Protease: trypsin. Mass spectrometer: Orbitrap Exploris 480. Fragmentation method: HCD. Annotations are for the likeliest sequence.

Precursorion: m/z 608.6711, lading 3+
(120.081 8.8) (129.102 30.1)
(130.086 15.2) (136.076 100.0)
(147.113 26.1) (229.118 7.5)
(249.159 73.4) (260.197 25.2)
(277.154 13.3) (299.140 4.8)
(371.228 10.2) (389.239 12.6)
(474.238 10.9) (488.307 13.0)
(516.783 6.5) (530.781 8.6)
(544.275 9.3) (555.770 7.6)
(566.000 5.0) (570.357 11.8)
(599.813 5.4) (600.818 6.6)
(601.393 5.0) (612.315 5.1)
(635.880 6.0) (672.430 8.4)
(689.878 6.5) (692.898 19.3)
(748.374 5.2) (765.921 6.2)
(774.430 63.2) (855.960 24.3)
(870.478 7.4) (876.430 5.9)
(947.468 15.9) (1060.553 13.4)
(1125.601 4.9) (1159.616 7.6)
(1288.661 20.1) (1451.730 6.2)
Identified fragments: y1-18 at 129.102, y1-17 at 130.086, imm. Y at 136.076, y1 at 147.113, internal VE at 229.118, a2 at 249.159, y2 at 260.197, b2 at 277.154, y3-18 at 371.228, y3 at 389.239, y4 at 488.307, y5 at 601.393, b10^2+ at 612.315, y11^2+ at 635.880, y6 at 672.430, y12^2+ at 692.898, y13-17^2+ at 765.921, y13^2+ at 774.430, y14^2+ at 855.960
Ranking:
#1 LYYNNRTVQAIVELK 0.99
Modifications: none | Monoisotopic mass: 1822.9941 Da | Matched intensity: 72% | Bonds covered: 10 of 14 | Order not fixed by the main ion series: N5-Q9